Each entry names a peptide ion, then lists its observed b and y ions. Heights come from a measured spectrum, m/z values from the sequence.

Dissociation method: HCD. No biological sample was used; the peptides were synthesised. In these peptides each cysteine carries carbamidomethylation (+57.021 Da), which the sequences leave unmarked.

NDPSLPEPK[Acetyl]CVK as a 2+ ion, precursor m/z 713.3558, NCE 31
1196.634 [9] <y10>
1099.582 [7] <y9>
1012.550 [7] <y8>
899.466 [100] <y7>
802.413 [3] <y6>
673.370 [43] <y5>
598.821 [13] <y10++>
576.317 [1] <y4>
527.246 [8] <b5>
506.778 [5] <y8++>
450.236 [11] <y7++>
414.162 [3] <b4>
406.212 [4] <y3>
327.130 [5] <b3>
230.077 [10] <b2>
147.113 [2] <y1>

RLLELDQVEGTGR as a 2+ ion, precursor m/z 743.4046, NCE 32
1329.701 [18] <y12>
1311.690 [7] <b12>
1254.669 [4] <b11>
1216.617 [10] <y11>
1153.621 [6] <b10>
1103.533 [7] <y10>
1096.600 [31] <b9>
974.490 [18] <y9>
967.557 [13] <b8>
868.489 [14] <b7>
861.406 [9] <y8>
746.379 [82] <y7>
740.430 [100] <b6>
625.403 [7] <b5>
618.321 [4] <y6>
519.252 [4] <y5>
512.319 [16] <b4>
390.210 [40] <y4>
383.277 [3] <b3>
270.192 [3] <b2>
232.140 [3] <y2>
175.119 [13] <y1>

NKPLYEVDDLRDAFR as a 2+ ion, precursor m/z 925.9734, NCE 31
1676.828 [7] <b14>
1608.802 [6] <y13>
1511.749 [2] <y12>
1458.722 [18] <b12>
1398.665 [2] <y11>
1343.695 [3] <b11>
1235.601 [2] <y10>
1106.559 [5] <y9>
1074.510 [14] <b9>
1007.490 [3] <y8>
959.483 [14] <b8>
892.464 [25] <y7>
868.952 [12] <y14++>
844.456 [3] <b7>
838.918 [1] <b14++>
804.904 [100] <y13++>
777.437 [33] <y6>
745.388 [5] <b6>
699.836 [4] <y11++>
664.353 [1] <y5>
618.304 [1] <y10++>
616.345 [3] <b5>
553.783 [3] <y9++>
508.251 [8] <y4>
453.282 [3] <b4>
446.735 [2] <y7++>
393.224 [39] <y3>
322.187 [3] <y2>
243.145 [6] <b2>
175.119 [22] <y1>

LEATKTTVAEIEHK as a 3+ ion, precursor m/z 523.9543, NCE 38
1155.637 [9] <y10>
1044.557 [5] <b10>
1027.542 [54] <y9>
926.494 [40] <y8>
915.515 [3] <b9>
844.477 [5] <b8>
825.446 [27] <y7>
745.409 [7] <b7>
728.886 [7] <y13++>
726.378 [71] <y6>
664.364 [12] <y12++>
655.341 [34] <y5>
644.361 [5] <b6>
628.846 [8] <y11++>
578.322 [14] <y10++>
543.314 [4] <b5>
526.298 [39] <y4>
514.275 [7] <y9++>
415.219 [6] <b4>
413.214 [29] <y3>
373.208 [5] <b7++>
363.693 [6] <y6++>
314.171 [12] <b3>
284.172 [100] <y2>
243.134 [72] <b2>
147.113 [32] <y1>